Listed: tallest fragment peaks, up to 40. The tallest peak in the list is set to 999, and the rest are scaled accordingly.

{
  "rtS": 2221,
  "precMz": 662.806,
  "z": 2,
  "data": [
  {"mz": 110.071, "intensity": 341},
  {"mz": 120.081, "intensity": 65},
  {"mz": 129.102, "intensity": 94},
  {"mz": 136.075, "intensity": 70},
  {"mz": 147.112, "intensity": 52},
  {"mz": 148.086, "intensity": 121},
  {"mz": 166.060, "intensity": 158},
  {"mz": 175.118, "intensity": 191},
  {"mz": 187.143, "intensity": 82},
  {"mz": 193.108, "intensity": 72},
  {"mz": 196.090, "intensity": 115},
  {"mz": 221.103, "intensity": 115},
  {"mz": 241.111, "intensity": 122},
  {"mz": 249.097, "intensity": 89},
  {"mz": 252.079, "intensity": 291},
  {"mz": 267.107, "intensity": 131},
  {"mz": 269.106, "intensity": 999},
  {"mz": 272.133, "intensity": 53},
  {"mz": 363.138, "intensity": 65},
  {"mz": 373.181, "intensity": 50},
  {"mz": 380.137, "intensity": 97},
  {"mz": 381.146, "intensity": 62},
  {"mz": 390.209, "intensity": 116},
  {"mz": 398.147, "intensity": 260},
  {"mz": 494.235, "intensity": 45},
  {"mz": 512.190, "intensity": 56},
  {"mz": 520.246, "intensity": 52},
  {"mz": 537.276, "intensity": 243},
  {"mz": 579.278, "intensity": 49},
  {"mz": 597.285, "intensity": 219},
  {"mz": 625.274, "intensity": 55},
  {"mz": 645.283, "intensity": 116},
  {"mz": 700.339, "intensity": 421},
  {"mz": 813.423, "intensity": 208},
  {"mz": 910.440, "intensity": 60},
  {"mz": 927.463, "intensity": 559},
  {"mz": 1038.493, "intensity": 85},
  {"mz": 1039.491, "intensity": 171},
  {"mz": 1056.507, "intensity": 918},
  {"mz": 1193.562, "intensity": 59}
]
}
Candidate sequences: {"MHENLYFTNR": "99%"}
Chemical formula: C58H85N17O17S | Calculated mass: 1323.6030 Da | Explained intensity: 78% | Bonds covered: 8 of 9 | Precursor neutral mass: 1323.597 Da
Fragment annotation: imm. H 110.071, imm. F 120.081, imm. Y 136.075, y1 175.118, a2 241.111, int HE-H2O 249.097, int HE 267.107, b2 269.106, y2-NH3 272.133, y3-NH3 373.181, b3-H2O 380.137, y3 390.209, b3 398.147, int HENL 494.235, b4 512.190, y4-NH3 520.246, y4 537.276, y9++ 597.285, b5 625.274, y5 700.339, y6 813.423, y7-NH3 910.440, y7 927.463, y8-H2O 1038.493, y8 1056.507, y9 1193.562

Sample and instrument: Sample organism: Homo sapiens. The spectra were recorded with HCD fragmentation.